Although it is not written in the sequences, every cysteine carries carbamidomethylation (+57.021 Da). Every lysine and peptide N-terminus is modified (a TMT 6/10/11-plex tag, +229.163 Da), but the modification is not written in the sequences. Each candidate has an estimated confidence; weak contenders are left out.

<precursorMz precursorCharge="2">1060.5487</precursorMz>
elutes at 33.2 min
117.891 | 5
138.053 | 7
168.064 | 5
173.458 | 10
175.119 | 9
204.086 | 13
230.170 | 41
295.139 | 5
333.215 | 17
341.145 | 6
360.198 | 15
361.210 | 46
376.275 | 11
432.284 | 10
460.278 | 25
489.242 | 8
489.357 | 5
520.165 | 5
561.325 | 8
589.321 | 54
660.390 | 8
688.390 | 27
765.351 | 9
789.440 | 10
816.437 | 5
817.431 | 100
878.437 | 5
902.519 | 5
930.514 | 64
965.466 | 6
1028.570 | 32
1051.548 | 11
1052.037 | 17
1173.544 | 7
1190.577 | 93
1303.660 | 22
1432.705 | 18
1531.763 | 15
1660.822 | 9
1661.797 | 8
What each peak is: y1 +R (175.119) | y3 +QG (360.198) | y4 +E (489.242) | y6 +FE (765.351) | y7 +L (878.437) | y8 +S (965.466) | y10 +PQ (1190.577) | y11 +I (1303.660) | y12 +E (1432.705) | y13 +V (1531.763) | y14 +E (1660.822) | b1 +M (361.210) | b2 +V (460.278) | b3 +E (589.321) | b4 +V (688.390) | b5 +E (817.431) | b6 +I (930.514) | y10-17 (1173.544) | a1 (333.215) | a2 (432.284) | a3 (561.325) | a4 (660.390) | a5 (789.440) | a6 (902.519) | precursor-18(2+) (1051.548) | precursor-17(2+) (1052.037) | cleaved tag (230.170)
Peptide: MVEVEIPQSLFEEQGR
Posterior probability: 0.99
Runners-up: none
Monoisotopic mass: 2119.0822 Da | Share of listed intensity explained: 85% | From protein: Trigger factor-like protein TIG, Chloroplastic (TIG, Q8S9L5) | Location: 414-429 | Measured neutral mass: 2119.083 Da | Residues the ladder does not order: P7-Q8, F11-E12, Q14-G15

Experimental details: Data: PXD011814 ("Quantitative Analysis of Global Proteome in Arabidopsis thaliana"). The sample was sourced from Arabidopsis thaliana. Recorded for this sample: material: seedling. Cleaved with trypsin. Peptides were fragmented with HCD and the spectra were recorded on Q Exactive.